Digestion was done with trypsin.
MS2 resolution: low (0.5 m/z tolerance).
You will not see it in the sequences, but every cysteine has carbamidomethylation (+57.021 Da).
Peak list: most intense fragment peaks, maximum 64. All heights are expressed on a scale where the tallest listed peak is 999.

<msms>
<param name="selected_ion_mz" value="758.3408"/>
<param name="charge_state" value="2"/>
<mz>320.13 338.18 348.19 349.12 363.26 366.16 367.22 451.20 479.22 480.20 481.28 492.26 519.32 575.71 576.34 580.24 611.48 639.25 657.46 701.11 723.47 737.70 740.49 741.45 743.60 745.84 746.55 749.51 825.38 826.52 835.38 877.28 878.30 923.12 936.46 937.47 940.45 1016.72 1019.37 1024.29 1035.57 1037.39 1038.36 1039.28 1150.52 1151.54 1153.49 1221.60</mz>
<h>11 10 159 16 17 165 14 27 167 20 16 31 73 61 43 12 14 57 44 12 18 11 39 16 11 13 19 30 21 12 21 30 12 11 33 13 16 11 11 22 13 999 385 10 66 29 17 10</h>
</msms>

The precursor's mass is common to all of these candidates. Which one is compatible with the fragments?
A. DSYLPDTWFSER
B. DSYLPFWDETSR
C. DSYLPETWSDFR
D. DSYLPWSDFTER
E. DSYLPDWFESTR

Select E (DSYLPDWFESTR).

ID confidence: 99%
Labelled peaks: 492.26: y4, 639.25: y5, 825.38: y6, 1037.39: y8, 519.32: y8^2, 1150.52: y9, 575.71: y9^2, 657.46: y10^2, 366.16: b3, 479.22: b4, 576.34: b5, 877.28: b7, 1024.29: b8, 1153.49: b9, 348.19: b3-H2O, 451.20: a4, 749.51: precursor-H2O^2, 367.22: b3 iso1, 480.20: b4 iso1, 826.52: y6 iso1, 878.30: b7 iso1, 1038.36: y8 iso1, 1151.54: y9 iso1